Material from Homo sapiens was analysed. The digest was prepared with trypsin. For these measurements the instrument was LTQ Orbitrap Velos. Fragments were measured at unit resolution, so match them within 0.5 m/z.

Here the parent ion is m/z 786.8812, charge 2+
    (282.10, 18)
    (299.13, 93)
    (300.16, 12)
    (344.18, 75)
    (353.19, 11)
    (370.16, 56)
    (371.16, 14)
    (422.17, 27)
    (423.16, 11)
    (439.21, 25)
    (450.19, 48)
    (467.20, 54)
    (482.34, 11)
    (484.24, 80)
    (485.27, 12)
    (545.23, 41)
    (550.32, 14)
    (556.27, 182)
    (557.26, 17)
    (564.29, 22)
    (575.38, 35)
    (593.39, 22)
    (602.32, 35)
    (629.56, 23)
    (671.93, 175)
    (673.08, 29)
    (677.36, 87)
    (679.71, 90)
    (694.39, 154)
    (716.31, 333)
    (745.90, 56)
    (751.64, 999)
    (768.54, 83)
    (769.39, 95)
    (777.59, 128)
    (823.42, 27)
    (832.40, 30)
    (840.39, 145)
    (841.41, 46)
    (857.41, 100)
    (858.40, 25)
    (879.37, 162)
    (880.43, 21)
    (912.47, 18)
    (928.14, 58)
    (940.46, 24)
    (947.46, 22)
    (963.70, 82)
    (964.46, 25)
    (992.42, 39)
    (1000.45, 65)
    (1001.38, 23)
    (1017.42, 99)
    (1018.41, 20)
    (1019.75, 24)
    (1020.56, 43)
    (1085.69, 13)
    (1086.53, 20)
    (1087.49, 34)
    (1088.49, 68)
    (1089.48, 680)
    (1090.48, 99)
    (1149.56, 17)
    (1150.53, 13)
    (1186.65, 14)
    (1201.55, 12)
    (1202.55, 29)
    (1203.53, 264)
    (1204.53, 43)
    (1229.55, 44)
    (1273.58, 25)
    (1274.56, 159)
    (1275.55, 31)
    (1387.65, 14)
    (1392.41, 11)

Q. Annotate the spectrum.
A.
  344.18 y2
  556.27 y4
  716.31 y5
  879.37 y6
  992.42 y7
  1089.48 y8
  545.23 y8 2+
  1203.53 y9
  602.32 y9 2+
  1274.56 y10
  299.13 b3
  370.16 b4
  484.24 b5
  694.39 b7
  857.41 b8
  1017.42 b9
  1229.55 b11
  282.10 b3-NH3
  353.19 b4-NH3
  467.20 b5-NH3
  564.29 b6-NH3
  677.36 b7-NH3
  840.39 b8-NH3
  1000.45 b9-NH3
  371.16 b4 13C
  485.27 b5 13C
  557.26 y4 13C
  841.41 b8-NH3 13C
  858.40 b8 13C
  880.43 y6 13C
  1001.38 b9-NH3 13C
  1018.41 b9 13C
  1090.48 y8 13C
  1204.53 y9 13C
  1275.55 y10 13C

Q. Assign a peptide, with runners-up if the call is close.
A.
1. NALANPLYC(cam)PDYR(+6) - 0.99

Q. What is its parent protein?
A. Cytochrome b-c1 complex subunit 2, mitochondrial (UQCRC2, P22695), residues 184 to 196.

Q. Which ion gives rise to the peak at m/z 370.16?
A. The ion observed at m/z 370.16 is b4. It represents the first 4 residues (NALA), charge 1+.

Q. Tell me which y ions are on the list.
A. y2, y4, y5, y6, y7, y8, y9 and y10.

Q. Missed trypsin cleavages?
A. The peptide contains none.